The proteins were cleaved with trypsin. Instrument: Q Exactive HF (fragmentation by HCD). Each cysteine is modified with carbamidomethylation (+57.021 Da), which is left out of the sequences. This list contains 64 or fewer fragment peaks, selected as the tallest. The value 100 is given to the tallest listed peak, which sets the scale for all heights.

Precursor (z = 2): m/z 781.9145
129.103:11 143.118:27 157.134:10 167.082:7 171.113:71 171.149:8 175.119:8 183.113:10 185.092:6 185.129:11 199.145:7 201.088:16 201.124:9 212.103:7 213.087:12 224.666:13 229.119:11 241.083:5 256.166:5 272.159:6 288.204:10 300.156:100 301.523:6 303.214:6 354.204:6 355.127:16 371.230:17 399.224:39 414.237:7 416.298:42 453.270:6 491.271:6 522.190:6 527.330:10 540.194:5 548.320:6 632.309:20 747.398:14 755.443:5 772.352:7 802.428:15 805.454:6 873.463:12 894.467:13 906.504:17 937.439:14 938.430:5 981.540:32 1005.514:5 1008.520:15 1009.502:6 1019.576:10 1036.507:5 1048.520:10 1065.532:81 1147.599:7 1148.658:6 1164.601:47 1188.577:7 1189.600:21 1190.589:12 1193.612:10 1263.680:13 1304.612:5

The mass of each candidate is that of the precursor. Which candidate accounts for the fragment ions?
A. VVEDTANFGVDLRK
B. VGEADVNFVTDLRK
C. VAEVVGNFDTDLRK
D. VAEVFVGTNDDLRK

It's C: VAEVVGNFDTDLRK.

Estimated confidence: 99%
Explained peaks:
303.214 → y2 +RK
416.298 → y3 +L
747.398 → y6 +DTD
894.467 → y7 +F
1008.520 → y8 +N
1065.532 → y9 +G
1164.601 → y10 +V
1263.680 → y11 +V
171.113 → b2 +VA
300.156 → b3 +E
399.224 → b4 +V
129.103 → y1-H2O
143.118 → a2
272.159 → a3
371.230 → a4
171.149 → int. VV-CO
199.145 → int. VV
201.088 → int. AE
201.124 → int. EV-CO
229.119 → int. EV
256.166 → int. VVG
Further peaks fit a co-eluting peptide: KAVDKITGSLPLYR (2+), giving y1 175.119, b4 414.237, y4 548.320, y7 805.454, y8 906.504